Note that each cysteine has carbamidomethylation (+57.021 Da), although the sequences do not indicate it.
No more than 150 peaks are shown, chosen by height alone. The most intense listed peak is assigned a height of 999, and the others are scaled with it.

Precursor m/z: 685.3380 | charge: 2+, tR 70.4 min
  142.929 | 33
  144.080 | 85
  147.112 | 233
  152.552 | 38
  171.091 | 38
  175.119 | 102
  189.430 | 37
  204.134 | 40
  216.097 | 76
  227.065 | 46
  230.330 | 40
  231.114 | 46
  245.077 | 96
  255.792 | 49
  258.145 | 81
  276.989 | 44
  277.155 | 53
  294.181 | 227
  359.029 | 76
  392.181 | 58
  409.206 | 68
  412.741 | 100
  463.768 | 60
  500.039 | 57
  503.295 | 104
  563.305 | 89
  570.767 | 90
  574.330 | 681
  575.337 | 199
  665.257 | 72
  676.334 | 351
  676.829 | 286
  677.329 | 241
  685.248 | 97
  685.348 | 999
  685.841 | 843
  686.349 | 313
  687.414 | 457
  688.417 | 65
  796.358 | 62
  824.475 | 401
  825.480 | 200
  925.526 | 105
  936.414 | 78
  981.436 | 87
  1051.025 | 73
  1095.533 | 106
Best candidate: EDEATHLAGALSR
Match confidence: high
Error: -1.4 ppm
Matched intensity: 39%
Bond coverage: 7 of 12
Taxon: Bdellovibrio bacteriovorus
Precursor neutral mass: 1368.661 Da
Order not fixed by the main ion series: E1-D2, E3-A4, G9-S12
What each peak is:
m/z 175.119: y1
m/z 227.065: b2-H2O
m/z 245.077: b2
m/z 412.741: y8++
m/z 503.295: y5
m/z 563.305: y11++
m/z 574.330: y6
m/z 575.337: y6 isotope
m/z 665.257: b6-H2O
m/z 676.334: parent-H2O++
m/z 687.414: y7
m/z 688.417: y7 isotope
m/z 824.475: y8
m/z 825.480: y8 isotope
m/z 925.526: y9

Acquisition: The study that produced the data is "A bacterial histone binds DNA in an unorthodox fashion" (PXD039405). Conditions of this sample: organism: Bdellovibrio bacteriovorus; material: cells; extract: whole cell extract; method: Q Exactive, HCD, 120 min gradient. The peptides come from proteins digested with trypsin. The peptide ions were fragmented by HCD.